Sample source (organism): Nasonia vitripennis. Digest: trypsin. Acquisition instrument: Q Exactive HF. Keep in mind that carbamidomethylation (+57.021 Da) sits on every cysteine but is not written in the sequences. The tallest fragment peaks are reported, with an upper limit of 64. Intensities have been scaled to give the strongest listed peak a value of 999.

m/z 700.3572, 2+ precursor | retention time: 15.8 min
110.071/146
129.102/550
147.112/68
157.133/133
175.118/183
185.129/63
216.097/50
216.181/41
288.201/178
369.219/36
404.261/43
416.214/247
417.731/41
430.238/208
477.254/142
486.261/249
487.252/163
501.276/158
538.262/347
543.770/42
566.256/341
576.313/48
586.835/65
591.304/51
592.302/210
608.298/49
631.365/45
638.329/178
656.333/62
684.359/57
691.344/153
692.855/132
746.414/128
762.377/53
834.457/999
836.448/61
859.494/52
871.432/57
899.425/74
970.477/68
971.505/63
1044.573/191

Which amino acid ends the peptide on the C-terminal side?
Arginine (R).

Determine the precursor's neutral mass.
Mass (neutral) 1398.700 Da, computed as (m/z − 1.00728) × 2.

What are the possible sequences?
AIEDHPVHAPASR (confidence 0.99)

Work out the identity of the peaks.
834.457	y8
538.262	a5
566.256	b5
486.261	y9++
430.238	y4
175.118	y1
638.329	y6
501.276	y5
691.344	p-H2O++
110.071	immonium H
477.254	y9-H2O++
157.133	a2
899.425	b8
970.477	b9
185.129	b2
971.505	y9
656.333	y12-NH3++
762.377	b7
608.298	y11++
543.770	y10++
417.731	y8++

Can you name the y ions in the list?
y1, y4, y5, y6, y8, y9, y10 and y11.

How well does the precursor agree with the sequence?
Compared with the calculated m/z (700.3575), the error amounts to -0.4 ppm.

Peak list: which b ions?
b2, b5, b7, b8 and b9.